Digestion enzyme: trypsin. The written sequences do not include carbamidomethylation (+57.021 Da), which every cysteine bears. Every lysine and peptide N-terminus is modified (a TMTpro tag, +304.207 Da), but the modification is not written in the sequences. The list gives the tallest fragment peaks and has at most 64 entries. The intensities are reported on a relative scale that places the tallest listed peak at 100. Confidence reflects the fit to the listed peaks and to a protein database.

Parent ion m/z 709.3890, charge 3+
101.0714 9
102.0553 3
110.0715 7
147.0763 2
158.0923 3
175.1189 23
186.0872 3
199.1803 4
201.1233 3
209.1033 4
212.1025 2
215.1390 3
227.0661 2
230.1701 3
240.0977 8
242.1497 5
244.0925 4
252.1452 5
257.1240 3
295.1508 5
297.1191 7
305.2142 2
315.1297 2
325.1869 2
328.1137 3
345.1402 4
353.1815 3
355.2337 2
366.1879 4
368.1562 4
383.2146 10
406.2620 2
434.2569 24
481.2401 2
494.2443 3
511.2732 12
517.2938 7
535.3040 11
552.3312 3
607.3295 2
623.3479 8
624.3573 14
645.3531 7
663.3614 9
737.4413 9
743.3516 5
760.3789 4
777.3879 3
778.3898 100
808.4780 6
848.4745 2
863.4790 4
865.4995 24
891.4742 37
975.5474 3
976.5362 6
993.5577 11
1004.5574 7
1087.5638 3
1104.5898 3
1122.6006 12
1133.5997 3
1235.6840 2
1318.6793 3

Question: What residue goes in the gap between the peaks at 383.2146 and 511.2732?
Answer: Observed 128.0586, residue mass 128.0586, matched to glutamine (Q).

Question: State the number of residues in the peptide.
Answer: The peptide has 16 residues.

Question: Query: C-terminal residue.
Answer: It is arginine (R).

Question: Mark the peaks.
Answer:
m/z 101.0714: immonium Q
m/z 102.0553: immonium E
m/z 110.0715: immonium H
m/z 158.0923: y1-NH3
m/z 175.1189: y1
m/z 186.0872: internal QG
m/z 209.1033: internal AH
m/z 242.1497: internal LQ
m/z 244.0925: internal QD
m/z 257.1240: internal QGA
m/z 295.1508: y2-NH3
m/z 297.1191: internal EQG-H2O
m/z 305.2142: intact tag
m/z 315.1297: internal EQG
m/z 345.1402: internal TQD
m/z 355.2337: internal LLQ
m/z 366.1879: y3-NH3
m/z 383.2146: y3
m/z 406.2620: a1
m/z 434.2569: b1
m/z 494.2443: y4-NH3
m/z 511.2732: y4
m/z 517.2938: b2-H2O
m/z 535.3040: b2
m/z 607.3295: y5-NH3
m/z 624.3573: y5
m/z 645.3531: b3-H2O
m/z 663.3614: b3
m/z 737.4413: y6
m/z 760.3789: b4-H2O
m/z 778.3898: b4
m/z 808.4780: y7
m/z 848.4745: y8-NH3
m/z 863.4790: a5
m/z 865.4995: y8
m/z 891.4742: b5
m/z 993.5577: y9
m/z 1004.5574: b6
m/z 1104.5898: y10-H2O
m/z 1122.6006: y10
m/z 1133.5997: b7
m/z 1235.6840: y11
m/z 1318.6793: b9

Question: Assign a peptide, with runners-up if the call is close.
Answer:
- ETQDLIEQGALLQAHR - high, 99%

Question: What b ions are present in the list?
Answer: b1, b2, b3, b4, b5, b6, b7 and b9.

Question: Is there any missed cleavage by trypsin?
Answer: The peptide contains none.

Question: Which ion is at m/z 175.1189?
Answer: What appears at m/z 175.1189 is y1, namely the last residue (R), charge 1+.